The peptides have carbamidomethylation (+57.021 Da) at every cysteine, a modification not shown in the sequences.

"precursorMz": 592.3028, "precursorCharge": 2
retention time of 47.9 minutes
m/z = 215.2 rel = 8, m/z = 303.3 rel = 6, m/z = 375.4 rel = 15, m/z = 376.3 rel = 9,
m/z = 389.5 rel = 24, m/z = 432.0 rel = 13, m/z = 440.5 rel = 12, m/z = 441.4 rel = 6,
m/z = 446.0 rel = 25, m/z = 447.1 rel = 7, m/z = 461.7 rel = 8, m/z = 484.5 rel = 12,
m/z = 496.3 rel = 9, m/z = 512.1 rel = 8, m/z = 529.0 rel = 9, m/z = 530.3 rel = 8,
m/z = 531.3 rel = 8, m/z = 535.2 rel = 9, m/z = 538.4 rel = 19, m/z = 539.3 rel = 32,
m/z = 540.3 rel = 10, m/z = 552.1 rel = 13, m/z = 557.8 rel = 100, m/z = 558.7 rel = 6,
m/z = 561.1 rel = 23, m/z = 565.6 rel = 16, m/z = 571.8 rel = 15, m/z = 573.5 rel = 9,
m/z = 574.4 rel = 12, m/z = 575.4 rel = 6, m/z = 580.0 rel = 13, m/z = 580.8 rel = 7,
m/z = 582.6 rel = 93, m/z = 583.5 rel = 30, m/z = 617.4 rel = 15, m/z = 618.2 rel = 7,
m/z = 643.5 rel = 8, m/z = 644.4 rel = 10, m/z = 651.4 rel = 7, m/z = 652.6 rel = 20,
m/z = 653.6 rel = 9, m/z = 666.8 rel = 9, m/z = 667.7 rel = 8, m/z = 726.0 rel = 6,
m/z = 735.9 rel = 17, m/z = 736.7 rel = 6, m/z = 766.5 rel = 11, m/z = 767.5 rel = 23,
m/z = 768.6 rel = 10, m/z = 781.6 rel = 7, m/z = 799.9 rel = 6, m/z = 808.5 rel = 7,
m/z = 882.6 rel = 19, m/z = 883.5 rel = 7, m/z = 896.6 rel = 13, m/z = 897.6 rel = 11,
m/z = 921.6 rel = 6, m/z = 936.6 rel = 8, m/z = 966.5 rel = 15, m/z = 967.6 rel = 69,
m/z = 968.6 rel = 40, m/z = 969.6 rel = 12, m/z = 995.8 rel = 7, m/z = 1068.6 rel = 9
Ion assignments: 968.6 (y8); 538.4 (y4); 375.4 (y3); 896.6 (b8); 969.6 (y8 isotope); 651.4 (y5); 303.3 (b3)
What it could be:
- NTSETLYSLR | probable, 90%
Molecular formula: C50H82N14O19
Bonds covered: 6 of 9
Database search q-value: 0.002
Source protein: Kinesin-like protein KIFC3 (Kifc3, O35231)
Species: Mus musculus
Observed mass: 1182.591 Da
Order not fixed by the main ion series: N1-T2, E4-T5, L9-R10

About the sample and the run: The biological material was derived from Mus musculus. The sample: run type: fraction series; material: brain; extract: whole proteome, in-gel tryptic digest; fraction: 1. Proteins were digested with trypsin. Instrument: LTQ Orbitrap, CID. Fragments were measured at unit resolution, so match them within 0.5 m/z.